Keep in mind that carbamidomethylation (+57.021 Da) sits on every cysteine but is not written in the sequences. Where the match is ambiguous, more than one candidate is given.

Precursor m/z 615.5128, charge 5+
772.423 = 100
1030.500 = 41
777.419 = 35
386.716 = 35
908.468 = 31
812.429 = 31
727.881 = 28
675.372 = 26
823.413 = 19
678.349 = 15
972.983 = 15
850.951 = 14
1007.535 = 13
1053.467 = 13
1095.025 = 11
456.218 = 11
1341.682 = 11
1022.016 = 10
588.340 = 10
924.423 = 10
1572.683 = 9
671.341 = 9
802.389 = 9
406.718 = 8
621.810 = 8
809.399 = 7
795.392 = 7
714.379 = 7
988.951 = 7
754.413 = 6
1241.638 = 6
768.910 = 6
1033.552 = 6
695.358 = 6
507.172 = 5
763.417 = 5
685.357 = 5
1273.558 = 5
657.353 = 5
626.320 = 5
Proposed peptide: IVFKNNAGYPHNVVFDEDEIPSGVDVAK
Reliability: 0.90
Cleavages seen: 13 of 27
Protein: Plastocyanin major isoform, chloroplastic (DRT112, P42699)
Residues: 95-122
Protein's organism: Arabidopsis thaliana
Order taken from the database: I1-Y9, P10-H11, G23-K28
Peaks accounted for:
* 772.423 = y8
* 1030.500 = b18++
* 777.419 = b14++
* 386.716 = y8++
* 908.468 = b16++
* 727.881 = b13++
* 675.372 = y7
* 678.349 = b12++
* 972.983 = b17++
* 850.951 = b15++
* 1007.535 = b9
* 1095.025 = b19++
* 588.340 = y6
* 754.413 = y8-H2O
* 1241.638 = b11
* 768.910 = b14-NH3++
* 507.172 = FDED internal
* 657.353 = y7-H2O
Further peaks fit a co-eluting peptide: DRFYLQPLPPTEAAAR [z=3] - b5 695.358, y8 812.429, b6 823.413, b8 1033.552

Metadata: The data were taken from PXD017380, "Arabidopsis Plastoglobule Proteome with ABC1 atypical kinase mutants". The sample comes from Arabidopsis thaliana. The sample: strain: Col-0; time: 2.5 weeks growth; medium: soil, 16 hour photoperiod. Cleavage enzyme: trypsin. What were the spectra measured on? Q Exactive.